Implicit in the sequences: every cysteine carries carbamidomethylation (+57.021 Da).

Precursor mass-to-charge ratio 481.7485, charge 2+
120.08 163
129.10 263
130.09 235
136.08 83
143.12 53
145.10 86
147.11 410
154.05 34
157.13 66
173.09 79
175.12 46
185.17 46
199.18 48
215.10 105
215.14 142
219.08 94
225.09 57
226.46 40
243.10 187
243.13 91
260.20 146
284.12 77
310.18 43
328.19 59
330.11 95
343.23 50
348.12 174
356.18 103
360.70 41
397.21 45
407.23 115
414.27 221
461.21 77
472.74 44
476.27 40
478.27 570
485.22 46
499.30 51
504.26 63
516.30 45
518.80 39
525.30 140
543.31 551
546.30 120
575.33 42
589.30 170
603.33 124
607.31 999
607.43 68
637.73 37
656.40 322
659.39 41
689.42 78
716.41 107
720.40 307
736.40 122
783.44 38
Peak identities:
- 147.11: y1
- 260.20: y2
- 407.23: y3
- 478.27: y4
- 607.31: y5
- 720.40: y6
- 360.70: y6^2
- 243.10: b2
- 356.18: b3
- 485.22: b4
- 129.10: y1-H2O
- 130.09: y1-NH3
- 343.23: y3-CH4SO
- 414.27: y4-CH4SO
- 543.31: y5-CH4SO
- 589.30: y5-H2O
- 656.40: y6-CH4SO
- 225.09: b2-H2O
- 215.10: a2
- 328.19: a3
- 472.74: parent-H2O^2
- 215.14: internal LE-CO
- 219.08: internal AM(ox)
- 243.13: internal LE
- 330.11: internal EAM(ox)-H2O
- 348.12: internal EAM(ox)
- 461.21: internal LEAM(ox)
Best hit: (fo)-DVLEAM(ox)IK (probable)
Chemical formula: C41H71N9O15S
Mass error: +3.5 ppm
Explained intensity: 73%
Backbone bonds with an ion: 6 of 7
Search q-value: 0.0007
Protein: Probable 2-methylcitrate dehydratase (PDH1, Q12428)
Residues: 171-178

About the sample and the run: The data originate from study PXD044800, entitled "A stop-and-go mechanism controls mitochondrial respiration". Taxon: Saccharomyces cerevisiae. Recorded for this sample: material: mitochondria. Digest: trypsin. Instrument used: Orbitrap Exploris 480.